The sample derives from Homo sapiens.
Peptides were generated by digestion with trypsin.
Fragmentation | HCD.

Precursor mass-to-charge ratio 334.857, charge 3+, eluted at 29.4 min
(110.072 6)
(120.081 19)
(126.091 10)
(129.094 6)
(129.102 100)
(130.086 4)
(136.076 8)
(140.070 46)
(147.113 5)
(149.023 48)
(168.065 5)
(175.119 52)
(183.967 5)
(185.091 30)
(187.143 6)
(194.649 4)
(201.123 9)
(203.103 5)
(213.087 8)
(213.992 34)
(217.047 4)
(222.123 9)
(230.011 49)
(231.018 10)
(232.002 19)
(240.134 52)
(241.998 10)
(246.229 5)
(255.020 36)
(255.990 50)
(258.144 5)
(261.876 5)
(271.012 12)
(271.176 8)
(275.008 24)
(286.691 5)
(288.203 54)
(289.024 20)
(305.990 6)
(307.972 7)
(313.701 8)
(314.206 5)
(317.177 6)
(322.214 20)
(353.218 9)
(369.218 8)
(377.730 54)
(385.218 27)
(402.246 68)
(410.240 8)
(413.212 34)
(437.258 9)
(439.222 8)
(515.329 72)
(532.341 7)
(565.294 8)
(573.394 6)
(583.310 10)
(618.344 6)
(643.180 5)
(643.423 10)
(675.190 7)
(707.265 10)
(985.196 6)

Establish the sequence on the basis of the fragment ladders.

The uncharged mass of the precursor at m/z 334.857 (3+) is 1001.549 Da.

In the y series, reading runs from the C-terminus and begins at water plus a proton (19.018):
y1 175.119: +156.101 = R
y2 288.203: +113.084 = L/I
y3 402.246: +114.043 = N
y4 515.329: +113.083 = L/I
y5 643.423: +128.094 = K
How far from the last y ion to MH+? 359.13 = an unassigned stretch

Sequence with mass gaps: <359.13>KLNLR. Mass does not tell L from I, so L stands for either.

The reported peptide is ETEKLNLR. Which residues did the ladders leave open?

- ETE: calculated 359.133, observed 359.13
Its calculated mass is 1001.551 Da, and the precursor gives 1001.549.

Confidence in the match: very high
Peak assignments:
  515.329 y4
  402.246 y3
  288.203 y2
  377.730 y6-H2O++
  175.119 y1
  385.218 y3-NH3
  322.214 y5++
  643.423 y5
  583.310 b5-H2O
  437.258 y7++
  213.087 b2-H2O
  313.701 y5-NH3++
  271.176 y2-NH3
  203.103 a2